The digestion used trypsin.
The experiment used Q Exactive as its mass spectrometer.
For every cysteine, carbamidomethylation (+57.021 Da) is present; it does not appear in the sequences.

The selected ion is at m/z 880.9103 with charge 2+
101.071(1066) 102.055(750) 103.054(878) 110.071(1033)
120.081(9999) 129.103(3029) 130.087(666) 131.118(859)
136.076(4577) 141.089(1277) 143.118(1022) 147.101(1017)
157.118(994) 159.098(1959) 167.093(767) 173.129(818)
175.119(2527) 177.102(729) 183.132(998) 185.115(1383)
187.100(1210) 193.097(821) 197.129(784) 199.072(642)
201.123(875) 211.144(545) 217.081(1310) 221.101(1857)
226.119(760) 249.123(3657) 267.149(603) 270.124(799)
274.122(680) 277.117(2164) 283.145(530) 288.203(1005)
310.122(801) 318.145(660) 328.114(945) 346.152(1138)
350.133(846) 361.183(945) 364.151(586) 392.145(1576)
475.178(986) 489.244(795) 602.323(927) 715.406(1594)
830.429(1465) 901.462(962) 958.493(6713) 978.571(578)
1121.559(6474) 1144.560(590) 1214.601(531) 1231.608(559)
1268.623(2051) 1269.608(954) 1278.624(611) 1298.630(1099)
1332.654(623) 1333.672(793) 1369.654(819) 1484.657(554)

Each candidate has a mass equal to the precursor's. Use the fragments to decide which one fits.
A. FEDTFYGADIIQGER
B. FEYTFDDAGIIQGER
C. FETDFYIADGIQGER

A, namely FEDTFYGADIIQGER. b and y ions matched: 13 for A, 7 for B and 8 for C.

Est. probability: 0.99
Interpreted peaks: y1 175.119 | y3 361.183 | y4 489.244 | y5 602.323 | y6 715.406 | y7 830.429 | y8 901.462 | y9 958.493 | y10 1121.559 | y11 1268.623 | y12 1369.654 | b2 277.117 | b3 392.145 | b4-H2O 475.178 | a2 249.123 | a3 364.151 | internal DT-H2O 199.072 | internal DT 217.081 | imm(Q) 101.071 | imm(E) 102.055 | imm(F) 120.081 | imm(Y) 136.076